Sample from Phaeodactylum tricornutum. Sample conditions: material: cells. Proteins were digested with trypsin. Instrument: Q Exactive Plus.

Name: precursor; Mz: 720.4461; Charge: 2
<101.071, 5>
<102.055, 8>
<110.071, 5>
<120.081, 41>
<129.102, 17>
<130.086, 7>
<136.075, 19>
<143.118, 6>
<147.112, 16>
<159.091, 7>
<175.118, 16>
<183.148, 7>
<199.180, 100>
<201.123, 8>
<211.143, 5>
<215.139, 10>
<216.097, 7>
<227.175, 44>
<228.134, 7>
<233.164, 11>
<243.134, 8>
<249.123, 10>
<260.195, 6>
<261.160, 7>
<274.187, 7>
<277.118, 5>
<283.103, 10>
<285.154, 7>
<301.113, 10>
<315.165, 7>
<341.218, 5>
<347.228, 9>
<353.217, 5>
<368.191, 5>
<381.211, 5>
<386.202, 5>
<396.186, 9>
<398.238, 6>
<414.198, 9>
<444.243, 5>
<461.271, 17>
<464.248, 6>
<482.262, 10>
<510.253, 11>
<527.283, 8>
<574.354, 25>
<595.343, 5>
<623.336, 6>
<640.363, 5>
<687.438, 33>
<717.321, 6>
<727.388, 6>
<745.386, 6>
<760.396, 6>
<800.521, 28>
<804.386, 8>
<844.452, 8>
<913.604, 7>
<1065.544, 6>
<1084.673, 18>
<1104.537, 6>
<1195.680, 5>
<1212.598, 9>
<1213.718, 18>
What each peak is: 102.06 -> imm(E), 129.10 -> y1-H2O, 130.09 -> y1-NH3, 147.11 -> y1, 199.18 -> a2, 201.12 -> SL internal, 215.14 -> LE-CO internal, 227.18 -> b2, 228.13 -> NL internal, 243.13 -> LE internal, 260.20 -> y2, 283.10 -> EGN-H2O internal, 285.15 -> GNL internal, 301.11 -> EGN internal, 315.17 -> LNS internal, 341.22 -> NLI internal, 347.23 -> y3, 398.24 -> GNLI internal, 414.20 -> LEGN internal, 444.24 -> y4-NH3, 461.27 -> y4, 510.25 -> b5-NH3, 527.28 -> b5, 574.35 -> y5, 623.34 -> b6-NH3, 640.36 -> b6, 687.44 -> y6, 800.52 -> y7, 913.60 -> y8, 1084.67 -> y10, 1213.72 -> y11
ID: LLEGNLIILNSLK [confident]
Chemical formula: C66H118N16O19
Monoisotopic mass: 1438.8759 Da
Error: +1.2 ppm
Taxon: Phaeodactylum tricornutum
Order taken from the database: G4-N5